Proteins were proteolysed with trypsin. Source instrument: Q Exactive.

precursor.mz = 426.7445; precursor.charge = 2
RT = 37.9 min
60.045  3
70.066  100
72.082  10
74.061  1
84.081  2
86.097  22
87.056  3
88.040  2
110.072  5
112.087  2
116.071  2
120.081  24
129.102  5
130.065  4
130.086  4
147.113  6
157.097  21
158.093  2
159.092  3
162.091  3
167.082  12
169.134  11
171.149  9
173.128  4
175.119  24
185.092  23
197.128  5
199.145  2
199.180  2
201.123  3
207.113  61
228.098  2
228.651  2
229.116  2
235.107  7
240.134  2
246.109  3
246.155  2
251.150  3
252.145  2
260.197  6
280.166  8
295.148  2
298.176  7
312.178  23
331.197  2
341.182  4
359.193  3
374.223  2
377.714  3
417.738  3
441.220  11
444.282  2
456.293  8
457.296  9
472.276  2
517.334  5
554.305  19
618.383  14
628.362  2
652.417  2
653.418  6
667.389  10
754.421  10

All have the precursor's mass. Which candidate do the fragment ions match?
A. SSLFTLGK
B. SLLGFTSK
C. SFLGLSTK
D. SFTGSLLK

Option D: SFTGSLLK. How many b and y ions does each candidate match? 1 for A, 2 for B, 3 for C and 5 for D.

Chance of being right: 0.99
Ions assigned: a1 = 60.05; T immonium = 74.06; K-NH3 immonium = 84.08; L/I immonium = 86.10; F immonium = 120.08; y1-H2O = 129.10; y1-NH3 = 130.09; y1 = 147.11; a2 = 207.11; int(TGS-H2O) = 228.10; b2 = 235.11; int(TGS) = 246.11; y2 = 260.20; int(TGSL) = 359.19; y7-H2O^2+ = 374.22; parent-H2O^2+ = 417.74; y5 = 517.33; y6 = 618.38